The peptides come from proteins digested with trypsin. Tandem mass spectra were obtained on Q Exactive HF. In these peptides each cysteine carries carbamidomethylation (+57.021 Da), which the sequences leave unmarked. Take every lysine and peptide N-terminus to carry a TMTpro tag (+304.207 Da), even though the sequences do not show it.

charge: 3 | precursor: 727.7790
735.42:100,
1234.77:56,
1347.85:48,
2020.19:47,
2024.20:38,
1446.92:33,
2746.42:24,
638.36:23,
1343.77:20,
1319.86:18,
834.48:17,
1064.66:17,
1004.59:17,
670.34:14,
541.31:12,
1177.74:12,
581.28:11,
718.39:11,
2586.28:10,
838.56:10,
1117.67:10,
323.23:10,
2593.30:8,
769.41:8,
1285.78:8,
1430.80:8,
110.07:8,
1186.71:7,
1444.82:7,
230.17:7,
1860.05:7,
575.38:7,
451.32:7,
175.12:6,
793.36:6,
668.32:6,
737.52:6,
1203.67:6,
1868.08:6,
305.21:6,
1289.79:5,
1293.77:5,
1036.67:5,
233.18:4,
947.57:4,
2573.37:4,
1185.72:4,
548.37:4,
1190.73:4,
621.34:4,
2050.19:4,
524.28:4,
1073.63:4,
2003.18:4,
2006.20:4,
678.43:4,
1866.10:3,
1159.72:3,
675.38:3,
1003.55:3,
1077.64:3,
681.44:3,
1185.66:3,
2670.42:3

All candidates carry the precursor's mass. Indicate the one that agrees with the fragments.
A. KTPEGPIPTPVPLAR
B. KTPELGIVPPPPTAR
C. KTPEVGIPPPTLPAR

KTPELGIVPPPPTAR, listed as B.

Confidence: 99%
Labelled peaks: 175.12 y1, 305.21 intact tag, 524.28 y5-17, 541.31 y5, 621.34 y6-17, 638.36 y6, 718.39 y7-17, 735.42 y7, 737.52 b1, 834.48 y8, 838.56 b2, 947.57 y9, 1004.59 y10, 1036.67 a4, 1064.66 b4, 1117.67 y11, 1177.74 b5, 1234.77 b6, 1319.86 a7, 1343.77 y13, 1347.85 b7, 1444.82 y14, 1446.92 b8